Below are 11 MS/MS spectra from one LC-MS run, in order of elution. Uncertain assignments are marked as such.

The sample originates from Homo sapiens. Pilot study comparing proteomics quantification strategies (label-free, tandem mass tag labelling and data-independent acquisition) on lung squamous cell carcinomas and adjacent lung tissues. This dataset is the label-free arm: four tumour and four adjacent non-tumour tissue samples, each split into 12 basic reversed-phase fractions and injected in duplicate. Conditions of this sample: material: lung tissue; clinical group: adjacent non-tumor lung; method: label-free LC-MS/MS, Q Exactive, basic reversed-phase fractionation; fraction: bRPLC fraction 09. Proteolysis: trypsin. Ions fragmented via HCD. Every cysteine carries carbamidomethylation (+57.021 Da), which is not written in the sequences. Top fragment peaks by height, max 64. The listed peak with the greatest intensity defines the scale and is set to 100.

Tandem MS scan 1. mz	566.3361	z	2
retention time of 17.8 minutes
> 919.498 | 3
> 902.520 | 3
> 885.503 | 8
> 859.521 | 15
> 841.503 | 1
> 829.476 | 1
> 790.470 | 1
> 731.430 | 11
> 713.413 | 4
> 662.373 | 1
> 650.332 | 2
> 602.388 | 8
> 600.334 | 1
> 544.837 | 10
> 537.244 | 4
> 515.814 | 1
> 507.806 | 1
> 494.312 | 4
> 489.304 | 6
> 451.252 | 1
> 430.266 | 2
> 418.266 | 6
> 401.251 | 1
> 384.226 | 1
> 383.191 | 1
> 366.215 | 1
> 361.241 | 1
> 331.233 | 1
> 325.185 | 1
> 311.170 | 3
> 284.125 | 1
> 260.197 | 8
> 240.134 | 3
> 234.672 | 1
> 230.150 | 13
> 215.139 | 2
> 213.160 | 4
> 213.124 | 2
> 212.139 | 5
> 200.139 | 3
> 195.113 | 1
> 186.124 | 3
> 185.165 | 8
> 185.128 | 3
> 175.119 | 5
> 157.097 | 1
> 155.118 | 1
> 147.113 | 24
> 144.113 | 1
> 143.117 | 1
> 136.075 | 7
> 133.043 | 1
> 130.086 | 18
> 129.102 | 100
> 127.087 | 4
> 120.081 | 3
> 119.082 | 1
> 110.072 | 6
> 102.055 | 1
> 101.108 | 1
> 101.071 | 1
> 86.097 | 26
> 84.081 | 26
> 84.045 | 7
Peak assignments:
84.05	imm E-H2O
84.08	imm K-NH3
86.10	imm L/I
101.11	imm K
102.06	imm E
129.10	y1-H2O
130.09	y1-NH3
147.11	y1
260.20	y2
331.23	y3
366.22	y7^2+
384.23	b3-NH3
401.25	b3
418.27	y4
430.27	y8^2+
489.30	y5
494.31	y9^2+
602.39	y6
713.41	y7-H2O
731.43	y7
859.52	y8
Putative IDs:
  [Carbamyl]-TKKELASALK: 90%

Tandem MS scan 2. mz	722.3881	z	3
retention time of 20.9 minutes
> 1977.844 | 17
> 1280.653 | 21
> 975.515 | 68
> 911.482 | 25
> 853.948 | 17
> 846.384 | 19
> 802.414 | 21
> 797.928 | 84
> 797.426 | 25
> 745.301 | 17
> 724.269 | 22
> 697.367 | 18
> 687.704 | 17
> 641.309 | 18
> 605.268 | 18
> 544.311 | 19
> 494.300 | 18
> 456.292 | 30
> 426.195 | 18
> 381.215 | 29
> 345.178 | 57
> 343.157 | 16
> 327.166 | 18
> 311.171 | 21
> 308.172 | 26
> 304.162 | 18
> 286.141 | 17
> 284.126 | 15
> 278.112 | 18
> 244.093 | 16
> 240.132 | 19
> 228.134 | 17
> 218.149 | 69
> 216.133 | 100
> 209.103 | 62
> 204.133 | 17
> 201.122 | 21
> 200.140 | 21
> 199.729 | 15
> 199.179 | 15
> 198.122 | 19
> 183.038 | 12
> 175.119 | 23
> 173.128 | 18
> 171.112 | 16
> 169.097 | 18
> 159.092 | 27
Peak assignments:
198.12	b2-H2O
200.14	y2-H2O
201.12	y2-NH3
216.13	b2
218.15	y2
327.17	b3-H2O
345.18	b3
381.22	y3
494.30	y4
697.37	y11^2+
797.43	y13^2+
975.52	y16^2+
1280.65	y10
Putative IDs:
  SKENISLLEKEREDLYAK: 90%

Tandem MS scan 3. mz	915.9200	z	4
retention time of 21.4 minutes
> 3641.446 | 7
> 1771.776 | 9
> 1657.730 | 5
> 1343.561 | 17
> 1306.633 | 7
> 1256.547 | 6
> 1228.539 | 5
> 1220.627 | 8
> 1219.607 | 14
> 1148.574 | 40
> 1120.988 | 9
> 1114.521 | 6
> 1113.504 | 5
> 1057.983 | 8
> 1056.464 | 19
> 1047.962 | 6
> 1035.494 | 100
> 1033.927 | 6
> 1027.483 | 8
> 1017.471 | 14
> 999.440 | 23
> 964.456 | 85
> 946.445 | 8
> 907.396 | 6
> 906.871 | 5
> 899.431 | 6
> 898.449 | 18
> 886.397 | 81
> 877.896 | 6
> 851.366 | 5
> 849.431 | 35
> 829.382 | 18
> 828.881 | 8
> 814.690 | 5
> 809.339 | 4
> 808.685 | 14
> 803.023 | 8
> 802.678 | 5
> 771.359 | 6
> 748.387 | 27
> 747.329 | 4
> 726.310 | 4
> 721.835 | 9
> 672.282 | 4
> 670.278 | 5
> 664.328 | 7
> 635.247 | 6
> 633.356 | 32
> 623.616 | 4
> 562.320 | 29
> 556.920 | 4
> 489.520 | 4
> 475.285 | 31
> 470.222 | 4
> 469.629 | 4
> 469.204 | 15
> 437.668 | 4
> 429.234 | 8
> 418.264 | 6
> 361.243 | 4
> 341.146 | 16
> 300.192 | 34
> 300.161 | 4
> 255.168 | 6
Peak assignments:
300.19	b3
341.15	int. PEN
361.24	y3
418.26	y4
429.23	b4
470.22	int. PKED
475.29	y5
562.32	y6
623.62	b17^3+
633.36	y7
664.33	b12^2+
721.84	b13^2+
748.39	y8
771.36	b14^2+
814.69	b22^3+
828.88	b15^2+
849.43	y9
886.40	b16^2+
898.45	b8
946.45	y10-H2O
964.46	y10
999.44	b18^2+
1017.47	y11-H2O
1027.48	b9
1035.49	y11
1047.96	b19-NH3^2+
1056.46	b19^2+
1120.99	b20^2+
1148.57	y12
1219.61	y13
1306.63	y14
1771.78	b16
Putative IDs:
  SLVEPKEDEKGDDVDDPENQ[Deamidated]NSALADTDASGGLTK: 60%
  SLVEPKEDEKGDDVDDPENQNSALADTDASGGLTK with an M+1 precursor: 20%
  SLVEPKEDEKGDDVDDPEN[Deamidated]QNSALADTDASGGLTK: 5%
  SLVEPKEDEKGDDVDDPENQN[Deamidated]SALADTDASGGLTK: 5%

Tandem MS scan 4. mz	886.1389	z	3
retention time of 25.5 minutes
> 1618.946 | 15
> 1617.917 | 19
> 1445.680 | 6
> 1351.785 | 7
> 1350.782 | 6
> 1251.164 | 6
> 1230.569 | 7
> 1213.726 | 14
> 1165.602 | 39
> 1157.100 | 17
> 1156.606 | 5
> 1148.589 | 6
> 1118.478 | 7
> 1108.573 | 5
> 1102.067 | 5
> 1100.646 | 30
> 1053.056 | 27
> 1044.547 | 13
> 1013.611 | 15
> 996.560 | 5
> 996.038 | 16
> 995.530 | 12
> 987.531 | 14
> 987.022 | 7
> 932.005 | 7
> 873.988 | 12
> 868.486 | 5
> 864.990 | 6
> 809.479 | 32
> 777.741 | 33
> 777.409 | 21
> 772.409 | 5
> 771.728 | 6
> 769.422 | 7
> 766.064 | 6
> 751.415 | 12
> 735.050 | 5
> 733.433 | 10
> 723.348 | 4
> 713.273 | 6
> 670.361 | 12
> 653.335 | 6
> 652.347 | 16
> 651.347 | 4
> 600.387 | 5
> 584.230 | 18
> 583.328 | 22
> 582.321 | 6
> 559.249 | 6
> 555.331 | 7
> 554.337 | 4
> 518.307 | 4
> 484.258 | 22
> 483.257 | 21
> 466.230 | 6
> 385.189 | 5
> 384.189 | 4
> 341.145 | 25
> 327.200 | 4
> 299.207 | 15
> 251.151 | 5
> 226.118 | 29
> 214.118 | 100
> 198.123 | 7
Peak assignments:
198.12	int. PQ-CO
214.12	b2
226.12	int. PQ
251.15	int. LH
299.21	a3
327.20	b3
341.15	int. PQD
518.31	int. PGLHL
584.23	int. PQDQD
600.39	y5
713.27	int. PQDQDE
777.41	y21^3+
777.74	y21^3+ M+1
809.48	y15^2+
864.99	y16-H2O^2+
868.49	y8-NH3
873.99	y16^2+
987.02	y18-NH3^2+
987.53	y18-NH3^2+ M+1
995.53	y18^2+
996.04	y18^2+ M+1
1013.61	y9
1044.55	y19-NH3^2+
1053.06	y19^2+
1100.65	y10
1108.57	y20-NH3^2+
1156.61	y21-H2O^2+
1157.10	y21-NH3^2+
1165.60	y21^2+
1213.73	y11
1350.78	y12
1351.79	y12 M+1
1617.92	y15
Putative IDs:
  [Carbamyl]-LGLPQDQDEPGLHLSKPTSSIRPK: 90%

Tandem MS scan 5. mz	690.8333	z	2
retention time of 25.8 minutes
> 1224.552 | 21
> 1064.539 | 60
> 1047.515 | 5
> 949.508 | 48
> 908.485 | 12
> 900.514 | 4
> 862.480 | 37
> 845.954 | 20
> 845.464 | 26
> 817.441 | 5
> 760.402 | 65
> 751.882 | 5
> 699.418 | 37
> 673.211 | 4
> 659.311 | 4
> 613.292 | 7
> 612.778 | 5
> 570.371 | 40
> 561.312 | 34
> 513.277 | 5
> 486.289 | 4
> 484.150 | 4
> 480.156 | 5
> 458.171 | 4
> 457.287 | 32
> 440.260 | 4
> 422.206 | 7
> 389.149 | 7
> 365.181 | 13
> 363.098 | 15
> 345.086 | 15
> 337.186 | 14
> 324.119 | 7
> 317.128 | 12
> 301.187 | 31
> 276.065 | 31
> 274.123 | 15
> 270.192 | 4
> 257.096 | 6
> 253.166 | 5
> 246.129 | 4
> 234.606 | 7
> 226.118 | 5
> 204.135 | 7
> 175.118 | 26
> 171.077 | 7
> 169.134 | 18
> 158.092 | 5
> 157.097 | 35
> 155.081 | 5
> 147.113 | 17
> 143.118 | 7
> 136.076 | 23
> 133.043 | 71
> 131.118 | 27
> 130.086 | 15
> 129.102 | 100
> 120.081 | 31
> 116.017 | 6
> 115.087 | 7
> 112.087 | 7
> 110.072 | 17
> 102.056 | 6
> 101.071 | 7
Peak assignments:
102.06	imm E
112.09	imm R-NH3
129.10	a1
130.09	y1-NH3
133.04	imm C(cam)
136.08	imm Y
147.11	y1
155.08	int. PG
157.10	b1
204.14	y2
270.19	int. IR
276.07	int. CD
301.19	y3
317.13	b2
345.09	int. CDS-H2O
363.10	int. CDS
440.26	y4-NH3
457.29	y4
570.37	y5
699.42	y6
862.48	y7
949.51	y8
1047.52	y9-NH3
1064.54	y9
1224.55	y10
Putative IDs:
  [Carbamyl]-LCDSYEIRPGK: 99%

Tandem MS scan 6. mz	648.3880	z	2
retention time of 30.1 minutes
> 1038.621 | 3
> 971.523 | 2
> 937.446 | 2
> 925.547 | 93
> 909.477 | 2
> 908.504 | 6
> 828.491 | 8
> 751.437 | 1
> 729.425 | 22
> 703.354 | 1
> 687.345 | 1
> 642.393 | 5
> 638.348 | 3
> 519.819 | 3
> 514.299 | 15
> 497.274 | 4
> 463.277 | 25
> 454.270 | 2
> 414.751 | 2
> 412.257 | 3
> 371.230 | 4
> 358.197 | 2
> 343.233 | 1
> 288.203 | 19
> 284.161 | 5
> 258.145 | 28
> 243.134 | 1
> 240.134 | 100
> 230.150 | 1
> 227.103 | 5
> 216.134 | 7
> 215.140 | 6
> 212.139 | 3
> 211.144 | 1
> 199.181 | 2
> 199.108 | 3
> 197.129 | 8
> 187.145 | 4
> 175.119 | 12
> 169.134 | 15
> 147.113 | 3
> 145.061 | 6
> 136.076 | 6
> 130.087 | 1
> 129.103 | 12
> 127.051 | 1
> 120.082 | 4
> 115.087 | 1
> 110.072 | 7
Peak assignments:
145.06	b1
169.13	int. PV-CO
175.12	y1
197.13	int. PV
199.11	int. PE-CO
211.14	int. LP
215.14	int. EI-CO
216.13	int. SK
227.10	int. PE
230.15	a2
240.13	b2-H2O
243.13	int. EI
258.15	b2
284.16	int. PVS
288.20	y2
343.23	a3
371.23	b3
412.26	int. PVSK
414.75	y7^2+
454.27	y8-H2O^2+
463.28	y8^2+
497.27	y4-NH3
514.30	y4
519.82	y9^2+
638.35	int. PVSKPE
642.39	y5
729.43	y6
828.49	y7
925.55	y8
Putative IDs:
  [Carbamyl]-TLLPVSKPEIR: 99%

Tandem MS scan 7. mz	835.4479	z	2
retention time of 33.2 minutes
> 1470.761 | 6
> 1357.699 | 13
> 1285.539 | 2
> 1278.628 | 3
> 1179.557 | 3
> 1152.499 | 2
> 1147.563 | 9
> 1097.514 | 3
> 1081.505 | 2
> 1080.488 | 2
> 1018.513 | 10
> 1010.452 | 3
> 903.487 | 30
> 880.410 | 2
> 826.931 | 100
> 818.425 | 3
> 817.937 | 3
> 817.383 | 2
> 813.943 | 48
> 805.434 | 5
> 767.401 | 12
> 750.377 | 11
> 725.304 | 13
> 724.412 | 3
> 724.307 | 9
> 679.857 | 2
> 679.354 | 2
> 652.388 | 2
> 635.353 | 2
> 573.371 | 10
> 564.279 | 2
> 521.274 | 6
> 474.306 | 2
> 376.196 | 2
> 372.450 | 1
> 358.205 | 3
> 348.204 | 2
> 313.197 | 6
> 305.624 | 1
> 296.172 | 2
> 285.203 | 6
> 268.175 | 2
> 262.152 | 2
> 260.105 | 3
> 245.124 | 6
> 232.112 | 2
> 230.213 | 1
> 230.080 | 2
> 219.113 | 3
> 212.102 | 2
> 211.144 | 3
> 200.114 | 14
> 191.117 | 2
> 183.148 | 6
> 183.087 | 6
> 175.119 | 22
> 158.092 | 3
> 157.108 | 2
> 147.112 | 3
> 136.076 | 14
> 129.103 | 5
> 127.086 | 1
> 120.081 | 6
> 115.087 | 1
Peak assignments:
157.11	y1-H2O
158.09	y1-NH3
175.12	y1
183.15	int. IP-CO
200.11	b1
211.14	int. IP
245.12	y2-NH3
262.15	y2
285.20	a2
296.17	b2-NH3
313.20	b2
358.21	y3-NH3
474.31	y4
573.37	y5
635.35	b5-NH3
652.39	b5
679.35	y13^2+
679.86	y13^2+ M+1
750.38	b6-NH3
767.40	b6
826.93	p-NH3^2+
903.49	y9
1018.51	y10
1080.49	b10-NH3
1097.51	b10
1147.56	y11
1179.56	b11-NH3
1278.63	b12-NH3
1357.70	y13
1470.76	y14
Putative IDs:
  [Carbamyl]-RIPIEDGSGEVVLSR: 99%

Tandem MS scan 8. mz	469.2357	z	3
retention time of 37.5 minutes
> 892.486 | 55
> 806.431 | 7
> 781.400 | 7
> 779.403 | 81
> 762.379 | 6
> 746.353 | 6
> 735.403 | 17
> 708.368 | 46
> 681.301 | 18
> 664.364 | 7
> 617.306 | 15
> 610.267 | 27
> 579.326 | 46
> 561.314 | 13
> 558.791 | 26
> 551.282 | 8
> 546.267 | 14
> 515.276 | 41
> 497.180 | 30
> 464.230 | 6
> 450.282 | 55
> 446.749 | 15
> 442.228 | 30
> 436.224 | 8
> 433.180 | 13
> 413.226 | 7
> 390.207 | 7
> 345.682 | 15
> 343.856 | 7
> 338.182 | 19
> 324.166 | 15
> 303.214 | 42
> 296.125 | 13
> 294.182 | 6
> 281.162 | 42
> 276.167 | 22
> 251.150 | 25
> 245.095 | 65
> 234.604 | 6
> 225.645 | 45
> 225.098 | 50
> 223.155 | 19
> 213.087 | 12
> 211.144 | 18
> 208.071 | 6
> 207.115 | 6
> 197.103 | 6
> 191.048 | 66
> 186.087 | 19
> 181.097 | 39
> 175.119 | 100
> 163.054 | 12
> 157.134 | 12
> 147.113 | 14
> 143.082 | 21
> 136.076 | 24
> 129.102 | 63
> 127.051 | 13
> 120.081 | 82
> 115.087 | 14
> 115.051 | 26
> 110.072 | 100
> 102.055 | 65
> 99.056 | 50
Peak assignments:
102.06	imm E
110.07	imm H
120.08	imm F
163.05	a1
175.12	y1
191.05	b1
197.10	int. SH-CO
223.16	int. HL-CO
225.10	int. SH
225.65	y3^2+
251.15	int. HL
281.16	y4-H2O^2+
303.21	y2
324.17	int. VSH
338.18	int. SHL
343.86	y8^3+
345.68	y5-H2O^2+
390.21	y6^2+
446.75	y7^2+
450.28	y3
515.28	y8^2+
558.79	y9^2+
561.31	y4-H2O
579.33	y4
708.37	y5
762.38	y6-NH3
779.40	y6
892.49	y7
Putative IDs:
  [Carbamyl]-M[Oxidation]VSHLAEEFKR: 99%

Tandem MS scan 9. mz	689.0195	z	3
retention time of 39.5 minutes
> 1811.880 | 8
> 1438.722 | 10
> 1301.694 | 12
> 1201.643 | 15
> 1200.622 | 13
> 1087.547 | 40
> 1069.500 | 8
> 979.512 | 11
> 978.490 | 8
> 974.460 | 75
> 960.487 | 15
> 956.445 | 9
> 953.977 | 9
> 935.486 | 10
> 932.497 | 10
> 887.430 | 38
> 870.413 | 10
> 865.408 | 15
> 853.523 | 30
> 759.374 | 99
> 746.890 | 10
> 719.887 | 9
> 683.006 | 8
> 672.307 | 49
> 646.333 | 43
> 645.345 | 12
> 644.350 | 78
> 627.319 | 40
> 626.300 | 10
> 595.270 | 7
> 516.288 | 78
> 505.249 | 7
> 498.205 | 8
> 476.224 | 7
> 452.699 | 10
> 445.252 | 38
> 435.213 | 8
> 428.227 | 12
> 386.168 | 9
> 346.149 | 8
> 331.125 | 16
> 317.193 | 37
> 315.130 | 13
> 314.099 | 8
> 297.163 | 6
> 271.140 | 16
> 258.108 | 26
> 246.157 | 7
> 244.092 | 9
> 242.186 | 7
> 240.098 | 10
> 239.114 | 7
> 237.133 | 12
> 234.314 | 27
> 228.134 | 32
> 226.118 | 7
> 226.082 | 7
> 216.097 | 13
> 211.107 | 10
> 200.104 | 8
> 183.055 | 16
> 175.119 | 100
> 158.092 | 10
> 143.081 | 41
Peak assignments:
143.08	b1
158.09	y1-NH3
175.12	y1
200.10	int. QA
216.10	int. SQ
228.13	int. QV
237.13	int. VH
239.11	int. HT
240.10	int. QE-H2O
244.09	int. QD
246.16	y2
258.11	int. QE
271.14	b2
315.13	int. DQA
317.19	y3
331.13	int. SQD
386.17	int. QEQ
428.23	y4-NH3
435.21	y8-H2O^2+
445.25	y4
516.29	y5
627.32	b5
644.35	y6
683.01	p-H2O^3+
719.89	y13^2+
759.37	y7
865.41	b7
870.41	y8-NH3
887.43	y8
956.45	y9-H2O
960.49	b8-H2O
974.46	y9
978.49	b8
1087.55	y10
1200.62	y11
1301.69	y12
1438.72	y13
Putative IDs:
  [Carbamyl]-VQEQVHTLLSQDQAQAAR: 99%

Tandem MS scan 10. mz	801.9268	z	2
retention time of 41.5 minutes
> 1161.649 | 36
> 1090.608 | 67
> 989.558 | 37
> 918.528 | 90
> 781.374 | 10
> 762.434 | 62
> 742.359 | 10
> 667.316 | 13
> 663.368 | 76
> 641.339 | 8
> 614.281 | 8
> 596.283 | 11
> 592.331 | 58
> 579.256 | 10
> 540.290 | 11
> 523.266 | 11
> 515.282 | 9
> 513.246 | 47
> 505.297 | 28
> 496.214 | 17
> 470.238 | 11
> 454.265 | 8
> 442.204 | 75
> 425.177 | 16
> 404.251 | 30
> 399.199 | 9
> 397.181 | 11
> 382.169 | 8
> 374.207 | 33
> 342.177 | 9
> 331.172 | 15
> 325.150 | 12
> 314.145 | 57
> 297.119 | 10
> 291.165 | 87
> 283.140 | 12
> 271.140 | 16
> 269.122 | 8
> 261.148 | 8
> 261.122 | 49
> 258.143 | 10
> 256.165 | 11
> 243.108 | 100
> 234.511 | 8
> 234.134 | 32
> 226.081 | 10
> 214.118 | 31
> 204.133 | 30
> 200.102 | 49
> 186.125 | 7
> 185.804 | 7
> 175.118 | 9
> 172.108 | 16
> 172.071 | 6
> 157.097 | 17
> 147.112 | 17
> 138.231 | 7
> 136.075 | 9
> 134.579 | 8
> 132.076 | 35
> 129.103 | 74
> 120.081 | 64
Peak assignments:
129.10	y1-H2O
147.11	y1
157.10	int. GV
172.11	a2
186.13	y2-H2O
200.10	b2
204.13	y2
214.12	int. VN
243.11	int. NQ
256.17	int. GVV
258.14	int. VAS
291.17	y3
297.12	b3-NH3
314.15	b3
342.18	int. VNQ
404.25	y4
425.18	b4-NH3
442.20	b4
496.21	b5-NH3
505.30	y5
513.25	b5
592.33	y6
596.28	b6-H2O
614.28	b6
663.37	y7
667.32	b7-H2O
742.36	b8
762.43	y8
918.53	y10
989.56	y11
1090.61	y12
1161.65	y13
Putative IDs:
  [Carbamyl]-GVNQATAGVVASTISGK: 99%

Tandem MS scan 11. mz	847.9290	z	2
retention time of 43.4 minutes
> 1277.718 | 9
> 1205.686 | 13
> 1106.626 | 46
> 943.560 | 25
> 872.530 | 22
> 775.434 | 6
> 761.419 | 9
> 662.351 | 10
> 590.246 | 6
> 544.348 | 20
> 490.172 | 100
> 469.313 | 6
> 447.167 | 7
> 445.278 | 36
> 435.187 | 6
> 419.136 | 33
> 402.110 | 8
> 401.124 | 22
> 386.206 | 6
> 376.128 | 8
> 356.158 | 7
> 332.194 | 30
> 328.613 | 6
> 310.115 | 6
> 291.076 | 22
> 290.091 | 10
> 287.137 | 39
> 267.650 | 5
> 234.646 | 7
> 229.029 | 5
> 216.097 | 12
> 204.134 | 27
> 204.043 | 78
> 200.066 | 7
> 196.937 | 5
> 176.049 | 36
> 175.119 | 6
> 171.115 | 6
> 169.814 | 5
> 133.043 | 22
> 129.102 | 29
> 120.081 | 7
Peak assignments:
129.10	y1-H2O
133.04	imm C(cam)
171.12	int. AV
176.05	a1
204.04	b1
204.13	y2
216.10	int. SQ
287.14	int. SQA
291.08	b2
332.19	y4
386.21	int. SQAV
401.12	b3-H2O
402.11	b3-NH3
419.14	b3
435.19	int. YAAE
445.28	y5
490.17	b4
544.35	y6
872.53	y9
943.56	y10
1106.63	y11
1205.69	y12
Putative IDs:
  [Carbamyl]-CSQAVYAAEKVIGAGK: 99%